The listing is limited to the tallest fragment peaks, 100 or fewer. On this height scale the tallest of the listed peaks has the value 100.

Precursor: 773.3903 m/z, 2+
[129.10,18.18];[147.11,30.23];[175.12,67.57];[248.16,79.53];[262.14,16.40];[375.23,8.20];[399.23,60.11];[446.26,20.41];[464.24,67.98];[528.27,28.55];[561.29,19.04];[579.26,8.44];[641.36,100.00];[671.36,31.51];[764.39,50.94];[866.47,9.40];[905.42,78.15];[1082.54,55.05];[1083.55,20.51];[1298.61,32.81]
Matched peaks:
* 129.10 = y1-H2O
* 147.11 = y1
* 248.16 = y2
* 464.24 = y4
* 528.27 = b4
* 579.26 = y5
* 641.36 = b5
* 764.39 = precursor-H2O(2+)
* 866.47 = b7
* 905.42 = y8
* 1082.54 = b9
* 1298.61 = b11
Candidate: LREEIPQTN[Deamidated]SETK, 0.99
Molecular formula: C64H108N18O26
Explained intensity: 70%
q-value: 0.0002
Source protein: DNA-directed RNA polymerase subunit beta' (rpoC, Q88QP1)
Location: 201-213
Taxon: Pseudomonas putida
Observed mass: 1544.766 Da

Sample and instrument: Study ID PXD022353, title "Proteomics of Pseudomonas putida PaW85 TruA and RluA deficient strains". Organism of origin: Pseudomonas putida KT2440. Sample conditions: strain: PaW85 (KT2440 isogenic); material: whole cells; genotype: truA deletion; medium: M9 glucose + casamino acids; time: mid-log phase. Protease: trypsin. These spectra were measured on LTQ Orbitrap XL.